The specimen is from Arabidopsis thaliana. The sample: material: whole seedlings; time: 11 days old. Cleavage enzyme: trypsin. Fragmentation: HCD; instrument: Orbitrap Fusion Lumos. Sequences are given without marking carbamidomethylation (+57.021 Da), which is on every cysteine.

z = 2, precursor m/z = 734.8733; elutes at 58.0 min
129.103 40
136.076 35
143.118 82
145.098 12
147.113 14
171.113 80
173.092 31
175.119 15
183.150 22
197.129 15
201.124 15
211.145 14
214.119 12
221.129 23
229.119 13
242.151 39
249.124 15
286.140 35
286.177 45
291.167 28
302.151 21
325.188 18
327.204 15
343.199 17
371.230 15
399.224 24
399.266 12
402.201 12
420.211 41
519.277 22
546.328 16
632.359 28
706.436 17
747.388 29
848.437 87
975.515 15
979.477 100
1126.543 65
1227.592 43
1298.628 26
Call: GIATFMTDLVEGSK
Est. probability: 0.99
Runners-up: none
Modifications: none | Precursor error: +2.8 ppm | Matched intensity: 82% | Bonds covered: 11 of 13 | Neutral mass: 1467.732 Da | Order not shown by the fragments: G1-I2, G12-S13
Assignments:
  147.11 y1
  291.17 y3
  420.21 y4
  519.28 y5
  632.36 y6
  747.39 y7
  848.44 y8
  979.48 y9
  1126.54 y10
  1227.59 y11
  1298.63 y12
  171.11 b2
  242.15 b3
  343.20 b4
  129.10 y1-H2O
  402.20 y4-H2O
  325.19 b4-H2O
  143.12 a2
  145.10 internal AT-CO
  173.09 internal AT
  201.12 internal DL-CO
  221.13 internal TF-CO
  229.12 internal DL
  249.12 internal TF
  286.14 internal VEG
  286.18 internal IAT
  399.22 internal LVEG